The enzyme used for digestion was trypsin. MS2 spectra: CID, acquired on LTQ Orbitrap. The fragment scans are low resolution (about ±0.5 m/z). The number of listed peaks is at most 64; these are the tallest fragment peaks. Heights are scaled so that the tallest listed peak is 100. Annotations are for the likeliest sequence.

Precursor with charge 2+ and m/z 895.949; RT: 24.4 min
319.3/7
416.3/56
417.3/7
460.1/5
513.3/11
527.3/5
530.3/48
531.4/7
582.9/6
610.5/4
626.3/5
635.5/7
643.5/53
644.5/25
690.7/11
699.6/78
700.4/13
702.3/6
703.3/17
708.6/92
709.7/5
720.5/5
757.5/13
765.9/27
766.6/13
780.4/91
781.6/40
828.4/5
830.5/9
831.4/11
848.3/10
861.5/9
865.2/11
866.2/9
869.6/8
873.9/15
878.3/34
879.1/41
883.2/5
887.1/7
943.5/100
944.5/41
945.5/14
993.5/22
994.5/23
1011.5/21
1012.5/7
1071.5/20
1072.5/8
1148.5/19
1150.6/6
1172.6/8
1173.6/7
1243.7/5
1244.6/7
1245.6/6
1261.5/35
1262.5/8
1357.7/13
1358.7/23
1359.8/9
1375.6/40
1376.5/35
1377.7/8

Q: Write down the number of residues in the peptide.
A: It has 15 residues.

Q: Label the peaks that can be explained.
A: y3 +SGR at 319.3 | y4 +P at 416.3 | y5 +N at 530.3 | y7 +HL at 780.4 | y8 +Y at 943.5 | y9 +K at 1071.5 | y10 +T at 1172.6 | y12²⁺ +EN at 708.6 | y13²⁺ +D at 765.9 | b6 at 720.5 | b7 +K at 848.3 | b8 +Y at 1011.5 | b9 +H at 1148.5 | b10 +L at 1261.5 | b11 +N at 1375.6 | y5-NH3 at 513.3 | y6-NH3 at 626.3 | y9-H2O²⁺ at 527.3 | b6-H2O at 702.3 | b6-NH3 at 703.3 | b7-NH3 at 831.4 | b8-H2O at 993.5 | b8-NH3 at 994.5 | b10-H2O at 1243.7 | b10-NH3 at 1244.6 | b11-H2O at 1357.7 | b11-NH3 at 1358.7 | prec-H2O²⁺ at 887.1 | y4 isotope at 417.3 | y5 isotope at 531.4 | y7 isotope at 781.6 | y8 isotope at 944.5 | b8 isotope at 1012.5 | y9 isotope at 1072.5 | y10 isotope at 1173.6 | b10-NH3 isotope at 1245.6 | b10 isotope at 1262.5 | b11-NH3 isotope at 1359.8 | b11 isotope at 1376.5

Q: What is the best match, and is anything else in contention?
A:
1. FLDENTKYHLNPSGR [99%]